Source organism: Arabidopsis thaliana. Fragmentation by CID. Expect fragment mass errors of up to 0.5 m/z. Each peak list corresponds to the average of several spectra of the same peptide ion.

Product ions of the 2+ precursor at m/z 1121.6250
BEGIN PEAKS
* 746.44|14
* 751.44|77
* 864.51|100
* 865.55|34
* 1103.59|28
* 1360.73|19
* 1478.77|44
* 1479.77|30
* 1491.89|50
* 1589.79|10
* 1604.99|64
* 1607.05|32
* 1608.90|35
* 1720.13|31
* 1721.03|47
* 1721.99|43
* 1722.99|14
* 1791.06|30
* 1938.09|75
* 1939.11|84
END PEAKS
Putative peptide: [iTRAQ8plex]-FADLIEENIEELAK[iTRAQ8plex], probability 0.99
Mods: an iTRAQ 8-plex tag on the N-terminus and an iTRAQ 8-plex tag on K14
Calculated monoisotopic mass: 2241.2354 Da
Intensity explained: 72%
Bonds covered: 7 of 13
Source protein: Aldehyde dehydrogenase family 2 member C4 (ALDH2C4, Q56YU0)
Residues: 90-103
Organism: Arabidopsis thaliana
Residues the ladder does not order: E6-E10, E11-L12, A13-K14
Peak labels:
864.51	b5
751.44	b4
1604.99	y11
1491.89	y10
1721.03	b12
1478.77	b10
1721.99	b12 iso1
865.55	b5 iso1
1720.13	y12
1791.06	y13
1479.77	b10 iso1
1103.59	y7-NH3
1360.73	y9-H2O
746.44	y10++ or y4-H2O
1589.79	b11-H2O